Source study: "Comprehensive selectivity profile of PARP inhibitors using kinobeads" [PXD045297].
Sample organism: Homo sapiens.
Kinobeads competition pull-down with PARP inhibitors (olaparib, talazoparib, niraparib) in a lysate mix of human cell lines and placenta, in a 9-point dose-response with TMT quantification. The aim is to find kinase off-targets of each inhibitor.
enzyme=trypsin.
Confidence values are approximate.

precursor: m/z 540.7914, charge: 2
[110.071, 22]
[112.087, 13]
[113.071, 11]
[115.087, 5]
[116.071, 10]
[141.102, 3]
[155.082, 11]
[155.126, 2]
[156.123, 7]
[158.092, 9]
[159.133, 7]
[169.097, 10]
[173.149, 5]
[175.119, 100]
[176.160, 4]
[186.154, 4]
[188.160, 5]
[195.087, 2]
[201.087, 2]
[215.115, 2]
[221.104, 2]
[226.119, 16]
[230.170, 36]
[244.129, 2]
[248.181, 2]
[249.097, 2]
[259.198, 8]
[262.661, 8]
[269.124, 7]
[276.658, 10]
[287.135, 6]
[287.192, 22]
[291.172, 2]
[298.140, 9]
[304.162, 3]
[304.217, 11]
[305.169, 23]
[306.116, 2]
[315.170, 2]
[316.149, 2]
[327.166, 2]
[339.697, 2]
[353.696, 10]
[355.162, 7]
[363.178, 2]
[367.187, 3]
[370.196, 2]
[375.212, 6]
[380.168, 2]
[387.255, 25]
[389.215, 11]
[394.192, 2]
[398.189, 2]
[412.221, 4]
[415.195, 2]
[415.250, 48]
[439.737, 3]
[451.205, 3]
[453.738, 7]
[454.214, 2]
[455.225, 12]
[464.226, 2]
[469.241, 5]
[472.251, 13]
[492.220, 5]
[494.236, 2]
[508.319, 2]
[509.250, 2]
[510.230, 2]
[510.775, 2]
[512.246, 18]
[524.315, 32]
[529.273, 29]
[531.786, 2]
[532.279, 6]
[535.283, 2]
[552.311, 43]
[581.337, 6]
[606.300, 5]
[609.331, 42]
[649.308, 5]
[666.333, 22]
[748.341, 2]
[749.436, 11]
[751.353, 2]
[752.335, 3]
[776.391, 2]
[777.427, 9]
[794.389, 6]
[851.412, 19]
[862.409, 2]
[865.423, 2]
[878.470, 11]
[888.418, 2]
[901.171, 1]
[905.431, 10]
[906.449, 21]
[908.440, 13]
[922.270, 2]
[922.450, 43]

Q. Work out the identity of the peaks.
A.
y1	175.119
y2	304.162
y4	472.251
y5	529.273
y6	666.333
y7	794.389
b1	287.192
b2	415.250
b3	552.311
b4	609.331
b4²⁺	305.169
b5²⁺	353.696
b6	777.427
b6²⁺	389.215
b7²⁺	453.738
y1-NH3	158.092
y2-NH3	287.135
y4-NH3	455.225
y5-NH3	512.246
y6-NH3	649.308
b3-NH3	535.283
a1	259.198
a2	387.255
a3	524.315
a4	581.337
precursor-H2O²⁺	531.786
precursor-NH3²⁺	532.279
internal PA-CO	141.102
internal GP	155.082
internal PA	169.097
internal HG	195.087
internal AE	201.087
internal GPA	226.119
internal PAE	298.140
internal GPAE	355.162
internal HGPA	363.178
imm(H)	110.071
imm(R-NH3)	112.087
whole tag	230.170

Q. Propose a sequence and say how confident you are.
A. (tmt)-GQHGPAER, probability 99%